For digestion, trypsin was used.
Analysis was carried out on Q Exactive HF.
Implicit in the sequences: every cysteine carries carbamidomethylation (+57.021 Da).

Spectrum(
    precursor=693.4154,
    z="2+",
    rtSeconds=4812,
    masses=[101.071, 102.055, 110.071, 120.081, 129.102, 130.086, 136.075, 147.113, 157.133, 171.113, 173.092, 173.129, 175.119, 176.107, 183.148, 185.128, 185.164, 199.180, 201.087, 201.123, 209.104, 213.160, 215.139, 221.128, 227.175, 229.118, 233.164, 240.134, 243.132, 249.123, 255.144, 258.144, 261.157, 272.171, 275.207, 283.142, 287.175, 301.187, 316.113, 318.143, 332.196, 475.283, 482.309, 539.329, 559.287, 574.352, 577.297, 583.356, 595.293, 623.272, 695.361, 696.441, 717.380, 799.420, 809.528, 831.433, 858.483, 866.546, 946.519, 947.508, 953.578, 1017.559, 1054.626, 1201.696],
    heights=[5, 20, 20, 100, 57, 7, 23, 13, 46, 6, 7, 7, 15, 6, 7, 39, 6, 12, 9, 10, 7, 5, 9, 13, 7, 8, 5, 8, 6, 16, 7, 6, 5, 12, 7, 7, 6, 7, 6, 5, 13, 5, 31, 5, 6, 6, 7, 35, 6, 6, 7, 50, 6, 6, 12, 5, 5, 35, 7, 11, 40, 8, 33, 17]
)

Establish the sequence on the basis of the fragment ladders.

Precursor neutral mass is 1384.816 Da (m/z 693.4154, charge state 2+).

Beginning at water plus a proton (19.018), read the y ions from the C-terminus:
y1 175.119: +156.101 = R
y2 272.171: +97.052 = P
y4 482.309: +210.138 = a mass that would fit L/I + P
y5 583.356: +101.047 = T
y6 696.441: +113.085 = L/I
y7 809.528: +113.087 = L/I
y8 866.546: +57.018 = G
y9 953.578: +87.032 = S
y10 1054.626: +101.048 = T
y11 1201.696: +147.070 = F
Last y ion to whole peptide (MH+): 184.13 = a mass that would fit A + L/I

b series, N-terminal residue first, counted from a proton (1.007):
b2 185.128: +184.121 = a mass that would fit A + L/I
b3 332.196: +147.068 = F
b? 577.297: +245.101 = a mass that would fit M + N

What the steps support is [184.121]FTSGLLT[210.138]PR; they leave the rest open. Read L as L or I.

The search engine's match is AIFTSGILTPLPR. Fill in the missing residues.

AI weighs 184.121, for the gap of 184.121.
PL weighs 210.137, for the gap of 210.138.
Total: 1384.808 Da calculated, 1384.816 Da from the precursor.

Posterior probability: 90%
Fragment matches: y1 175.12, y2 272.17, y4 482.31, y5 583.36, y6 696.44, y7 809.53, y8 866.55, y9 953.58, y10 1054.63, y11 1201.70, b2 185.13, b3 332.20, b6 577.30, y2-17 255.14, b6-18 559.29, a2 157.13, int GI 171.11, int IL-28 199.18, int LT 215.14, int FT-28 221.13, int IL 227.18, int IF-28 233.16, int SGI-18 240.13, int FT 249.12, int SGI 258.14, int IF 261.16, imm(F) 120.08